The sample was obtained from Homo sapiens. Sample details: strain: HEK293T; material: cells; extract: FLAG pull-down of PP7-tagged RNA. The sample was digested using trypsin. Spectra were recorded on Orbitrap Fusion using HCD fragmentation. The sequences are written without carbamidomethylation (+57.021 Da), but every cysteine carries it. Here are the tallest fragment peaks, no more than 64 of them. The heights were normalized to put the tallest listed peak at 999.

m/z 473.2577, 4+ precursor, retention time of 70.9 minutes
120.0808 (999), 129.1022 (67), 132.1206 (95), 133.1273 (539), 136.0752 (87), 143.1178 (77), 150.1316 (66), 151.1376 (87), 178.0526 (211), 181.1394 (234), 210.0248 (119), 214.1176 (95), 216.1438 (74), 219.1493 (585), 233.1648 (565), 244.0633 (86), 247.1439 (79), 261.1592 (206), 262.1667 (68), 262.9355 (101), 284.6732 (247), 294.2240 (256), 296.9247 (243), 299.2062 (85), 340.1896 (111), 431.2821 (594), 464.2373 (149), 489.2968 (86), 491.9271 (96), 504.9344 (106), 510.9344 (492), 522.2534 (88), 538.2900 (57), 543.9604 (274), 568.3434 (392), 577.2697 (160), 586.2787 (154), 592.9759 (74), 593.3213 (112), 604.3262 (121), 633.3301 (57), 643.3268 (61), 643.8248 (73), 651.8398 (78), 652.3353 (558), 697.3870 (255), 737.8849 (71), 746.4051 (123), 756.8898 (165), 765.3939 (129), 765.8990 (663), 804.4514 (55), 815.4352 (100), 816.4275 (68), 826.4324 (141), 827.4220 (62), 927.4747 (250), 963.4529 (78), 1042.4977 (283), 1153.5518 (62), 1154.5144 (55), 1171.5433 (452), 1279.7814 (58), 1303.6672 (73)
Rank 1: IFVGGIK[Label:2H(4)]EDTEEHHLR[Label:13C(6)] [likely]; alternatively LFVGGIK[Label:2H(4)]EDTEEHHLR[Label:13C(6)] [long shot]
Leucine and isoleucine cannot be told apart here.
Precursor neutral mass: 1889.002 Da
Labelled peaks (first sequence): 120.0808 -> imm. F, 181.1394 -> y1, 214.1176 -> internal VGG, 216.1438 -> y3²⁺, 219.1493 -> internal FV-CO, 233.1648 -> a2, 247.1439 -> internal FV, 261.1592 -> b2, 284.6732 -> y4²⁺, 294.2240 -> y2, 340.1896 -> y5-H2O²⁺, 431.2821 -> y3, 464.2373 -> y7²⁺, 491.9271 -> y12³⁺, 510.9344 -> y13³⁺, 543.9604 -> y14³⁺, 568.3434 -> y4, 577.2697 -> y9-H2O²⁺, 586.2787 -> y9²⁺, 592.9759 -> y15³⁺, 643.3268 -> y10-H2O²⁺, 643.8248 -> y10-NH3²⁺, 652.3353 -> y10²⁺, 697.3870 -> y5, 756.8898 -> y13-H2O²⁺, 765.8990 -> y13²⁺, 815.4352 -> y14²⁺, 826.4324 -> y6, 927.4747 -> y7, 1042.4977 -> y8, 1153.5518 -> y9-H2O, 1154.5144 -> y9-NH3, 1171.5433 -> y9, 1303.6672 -> y10